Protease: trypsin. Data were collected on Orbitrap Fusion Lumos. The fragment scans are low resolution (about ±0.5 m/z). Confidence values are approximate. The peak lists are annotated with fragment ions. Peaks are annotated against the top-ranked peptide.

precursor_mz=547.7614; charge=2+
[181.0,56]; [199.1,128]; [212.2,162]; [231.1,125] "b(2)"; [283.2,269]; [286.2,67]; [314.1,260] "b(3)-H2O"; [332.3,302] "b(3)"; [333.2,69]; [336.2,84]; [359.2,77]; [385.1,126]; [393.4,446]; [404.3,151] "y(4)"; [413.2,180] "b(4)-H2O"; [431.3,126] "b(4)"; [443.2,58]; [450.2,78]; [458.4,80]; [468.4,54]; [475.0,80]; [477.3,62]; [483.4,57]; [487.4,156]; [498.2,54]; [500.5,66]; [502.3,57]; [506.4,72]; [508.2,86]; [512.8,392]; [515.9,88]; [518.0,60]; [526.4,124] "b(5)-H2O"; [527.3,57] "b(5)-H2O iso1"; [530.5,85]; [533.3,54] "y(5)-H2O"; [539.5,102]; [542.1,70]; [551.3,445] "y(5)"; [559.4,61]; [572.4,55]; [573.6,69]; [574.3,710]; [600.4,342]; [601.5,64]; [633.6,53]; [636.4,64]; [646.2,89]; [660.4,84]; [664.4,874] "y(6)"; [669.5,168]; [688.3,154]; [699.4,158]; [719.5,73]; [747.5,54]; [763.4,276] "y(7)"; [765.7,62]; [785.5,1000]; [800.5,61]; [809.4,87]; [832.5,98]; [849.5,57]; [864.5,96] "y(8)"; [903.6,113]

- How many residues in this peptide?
  Length: 10 residues.

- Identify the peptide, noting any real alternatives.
  1) DDTVIM(ox)ATGR, 0.99

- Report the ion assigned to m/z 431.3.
  The ion observed at m/z 431.3 is b(4). It represents the first 4 residues (DDTV), charge 1+.